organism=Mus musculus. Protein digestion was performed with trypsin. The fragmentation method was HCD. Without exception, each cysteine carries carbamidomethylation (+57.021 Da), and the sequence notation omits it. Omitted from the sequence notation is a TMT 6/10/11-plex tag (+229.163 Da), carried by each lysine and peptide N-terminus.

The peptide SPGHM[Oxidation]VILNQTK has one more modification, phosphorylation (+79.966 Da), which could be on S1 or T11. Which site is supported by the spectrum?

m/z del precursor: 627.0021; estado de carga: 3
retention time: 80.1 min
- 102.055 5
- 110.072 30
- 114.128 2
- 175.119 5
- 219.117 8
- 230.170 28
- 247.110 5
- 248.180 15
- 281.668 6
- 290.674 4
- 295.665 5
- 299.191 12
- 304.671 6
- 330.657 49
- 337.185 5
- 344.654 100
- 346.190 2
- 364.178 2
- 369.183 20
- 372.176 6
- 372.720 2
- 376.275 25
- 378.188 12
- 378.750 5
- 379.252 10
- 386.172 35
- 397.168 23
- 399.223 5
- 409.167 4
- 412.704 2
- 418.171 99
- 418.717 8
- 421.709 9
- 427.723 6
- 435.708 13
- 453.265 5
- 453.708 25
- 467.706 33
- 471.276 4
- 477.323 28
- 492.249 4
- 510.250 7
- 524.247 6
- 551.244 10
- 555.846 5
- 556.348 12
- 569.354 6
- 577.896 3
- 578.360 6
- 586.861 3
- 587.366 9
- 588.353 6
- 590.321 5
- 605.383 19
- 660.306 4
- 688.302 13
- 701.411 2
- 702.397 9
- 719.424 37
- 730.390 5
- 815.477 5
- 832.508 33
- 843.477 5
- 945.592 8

The ion evidence from b4^2+ at 344.654, b5^2+ at 418.171 and y4 at 719.424 matches a modified S1 and not a modification on T11. The site is S1: S[Phospho]PGHM[Oxidation]VILNQTK.

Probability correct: 0.99
Matched peaks: y1 at 376.275; y2 at 477.323; y3 at 605.383; y4 at 719.424; y5 at 832.508; y6 at 945.592; b1 at 397.168; b3 at 551.244; b4 at 688.302; b4^2+ at 344.654; b5^2+ at 418.171; b6^2+ at 467.706; b7^2+ at 524.247; y3-H2O at 587.366; y3-NH3 at 588.353; y4-H2O at 701.411; y4-NH3 at 702.397; y5-NH3 at 815.477; b3-H3PO4 at 453.265; b4-H3PO4 at 590.321; b4-H3PO4^2+ at 295.665; b5-H3PO4^2+ at 369.183; b5-H2O^2+ at 409.167; b6-H3PO4^2+ at 418.717; a4 at 660.306; internal-M[Oxidation]V-CO at 219.117; internal-M[Oxidation]V at 247.110; imm. H at 110.072; cleaved tag at 230.170